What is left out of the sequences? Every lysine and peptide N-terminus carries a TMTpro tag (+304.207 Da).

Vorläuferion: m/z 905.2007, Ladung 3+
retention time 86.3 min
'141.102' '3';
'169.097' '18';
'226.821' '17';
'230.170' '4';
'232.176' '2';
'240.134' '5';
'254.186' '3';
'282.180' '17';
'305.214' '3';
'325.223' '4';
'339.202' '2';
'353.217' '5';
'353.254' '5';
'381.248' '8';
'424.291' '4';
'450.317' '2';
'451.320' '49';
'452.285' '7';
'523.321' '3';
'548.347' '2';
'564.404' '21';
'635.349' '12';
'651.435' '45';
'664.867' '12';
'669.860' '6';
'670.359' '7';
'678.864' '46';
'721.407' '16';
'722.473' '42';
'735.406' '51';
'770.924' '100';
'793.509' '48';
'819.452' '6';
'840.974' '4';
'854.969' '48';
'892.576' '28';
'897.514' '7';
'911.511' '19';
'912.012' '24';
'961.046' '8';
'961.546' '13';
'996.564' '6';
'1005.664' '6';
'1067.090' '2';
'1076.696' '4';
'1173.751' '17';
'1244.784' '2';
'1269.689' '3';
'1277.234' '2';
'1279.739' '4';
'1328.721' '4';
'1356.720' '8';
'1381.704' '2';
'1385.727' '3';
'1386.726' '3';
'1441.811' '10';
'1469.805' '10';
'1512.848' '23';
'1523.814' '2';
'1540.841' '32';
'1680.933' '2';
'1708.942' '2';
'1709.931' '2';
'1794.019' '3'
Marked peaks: 451.320 y(1) +K | 564.404 y(2) +I | 651.435 y(3) +S | 722.473 y(4) +A | 793.509 y(5) +A | 892.576 y(6) +V | 1005.664 y(7) +I | 1076.696 y(8) +A | 1173.751 y(9) +P | 1244.784 y(10) +A | 548.347 b(2) +SR | 1269.689 b(8) | 635.349 b(8)^2+ | 1356.720 b(9) +S | 678.864 b(9)^2+ | 1469.805 b(10) +L | 735.406 b(10)^2+ | 1540.841 b(11) +A | 770.924 b(11)^2+ | 819.452 b(12)^2+ +P | 1708.942 b(13) +A | 854.969 b(13)^2+ | 911.511 b(14)^2+ +I | 961.046 b(15)^2+ +V | 996.564 b(16)^2+ +A | 669.860 b(9)-H2O^2+ | 1523.814 b(11)-NH3 | 1067.090 b(18)-NH3^2+ | 1328.721 a(9) | 1441.811 a(10) | 1512.848 a(11) | 1680.933 a(13) | 141.102 internal-AP-CO | 169.097 internal-AP | 240.134 internal-APA | 282.180 internal-LAP | 353.217 internal-LAPA | 381.248 internal-PAIV | 452.285 internal-PAIVA | 523.321 internal-PAIVAA | 305.214 whole tag | 670.359 b(9)-H2O^2+ isotope | 912.012 b(14)^2+ isotope | 961.546 b(15)^2+ isotope
Peptide call: SRPYLFSNSLAPAIVAASIK
Estimated confidence: tentative
Other candidates: SRPYLFSNSLAPAIVAASLK [tentative]
Measured neutral mass: 2712.580 Da

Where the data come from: Peptides were produced with trypsin as the protease. What were the spectra measured on? Orbitrap Fusion Lumos.